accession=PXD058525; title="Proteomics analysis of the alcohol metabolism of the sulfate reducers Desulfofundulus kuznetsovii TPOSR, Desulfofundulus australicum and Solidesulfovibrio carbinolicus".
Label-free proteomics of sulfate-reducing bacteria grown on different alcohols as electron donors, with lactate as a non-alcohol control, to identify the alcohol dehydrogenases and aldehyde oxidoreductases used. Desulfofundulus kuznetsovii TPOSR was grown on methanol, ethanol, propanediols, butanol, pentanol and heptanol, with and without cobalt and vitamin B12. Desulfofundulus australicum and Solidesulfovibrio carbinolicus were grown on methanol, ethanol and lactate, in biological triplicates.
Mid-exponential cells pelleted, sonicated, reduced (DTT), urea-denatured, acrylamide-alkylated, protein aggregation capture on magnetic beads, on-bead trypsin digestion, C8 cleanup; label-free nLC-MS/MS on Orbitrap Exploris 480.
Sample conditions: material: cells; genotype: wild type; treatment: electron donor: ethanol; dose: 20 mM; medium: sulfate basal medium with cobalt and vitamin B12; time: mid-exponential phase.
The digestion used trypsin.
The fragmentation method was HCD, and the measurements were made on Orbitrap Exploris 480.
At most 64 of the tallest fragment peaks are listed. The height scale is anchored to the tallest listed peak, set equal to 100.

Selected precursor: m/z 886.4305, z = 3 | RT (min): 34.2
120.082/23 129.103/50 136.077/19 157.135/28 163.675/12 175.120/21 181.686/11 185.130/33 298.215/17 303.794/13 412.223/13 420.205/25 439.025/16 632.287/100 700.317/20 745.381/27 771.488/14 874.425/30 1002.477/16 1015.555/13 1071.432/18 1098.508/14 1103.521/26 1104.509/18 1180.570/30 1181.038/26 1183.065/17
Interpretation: ALIFDDATMGKEYVTQEIPDNMR [90%]
Monoisotopic mass: 2656.2513 Da
Backbone bonds with an ion: 7 of 22
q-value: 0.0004
Neutral mass: 2656.270 Da
Order not fixed by the main ion series: A1-L2, F4-V14, Q16-I18, P19-D20, N21-M22
Fragment ions: 175.120: y1, 420.205: y3, 632.287: y5, 1002.477: y8, 1103.521: y9, 185.130: b2, 298.215: b3, 157.135: a2, 120.082: Imm-F, 136.077: Imm-Y